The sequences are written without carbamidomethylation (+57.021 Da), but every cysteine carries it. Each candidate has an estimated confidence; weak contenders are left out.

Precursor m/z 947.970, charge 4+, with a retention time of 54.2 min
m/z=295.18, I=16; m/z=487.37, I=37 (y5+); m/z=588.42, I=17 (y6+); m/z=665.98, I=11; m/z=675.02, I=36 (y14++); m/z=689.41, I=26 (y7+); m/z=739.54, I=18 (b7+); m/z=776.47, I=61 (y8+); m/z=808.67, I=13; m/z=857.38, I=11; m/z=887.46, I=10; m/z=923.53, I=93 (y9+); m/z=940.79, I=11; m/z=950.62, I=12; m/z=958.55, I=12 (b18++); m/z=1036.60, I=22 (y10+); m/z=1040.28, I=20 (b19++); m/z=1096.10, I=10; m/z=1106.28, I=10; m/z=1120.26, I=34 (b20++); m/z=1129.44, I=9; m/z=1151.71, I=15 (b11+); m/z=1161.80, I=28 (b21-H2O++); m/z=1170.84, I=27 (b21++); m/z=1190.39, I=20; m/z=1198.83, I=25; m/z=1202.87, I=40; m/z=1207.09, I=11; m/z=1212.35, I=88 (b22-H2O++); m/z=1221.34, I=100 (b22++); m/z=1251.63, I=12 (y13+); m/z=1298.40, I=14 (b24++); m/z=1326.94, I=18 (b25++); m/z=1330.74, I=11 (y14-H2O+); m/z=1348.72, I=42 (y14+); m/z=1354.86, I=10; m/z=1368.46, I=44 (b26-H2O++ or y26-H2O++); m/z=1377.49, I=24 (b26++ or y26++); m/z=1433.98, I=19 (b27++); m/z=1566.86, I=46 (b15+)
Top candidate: AIPTRTVPISDSSQLPHDYCTTPGGTLFSTTPGGTR
Reliability: 99%
Explained intensity: 80%
Backbone bonds with an ion: 17 of 35
Protein's organism: Pogona vitticeps
Observed mass: 3787.851 Da
Order not fixed by the main ion series: A1-V7, P8-D11, S12-L15, P16-D18, P32-R36

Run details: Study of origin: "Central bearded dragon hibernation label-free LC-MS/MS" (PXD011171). Species: Pogona vitticeps. The study profiles transcriptome and proteome changes across the hibernation season in a reptile, the central bearded dragon. Brain, heart and skeletal muscle were taken from three male animals per time point; proteomics compared late hibernation with 2 months post-arousal using label-free quantification. Protein cleavage by trypsin. Spectrometer: Orbitrap Fusion Lumos. MS2 resolution: low (0.5 m/z tolerance).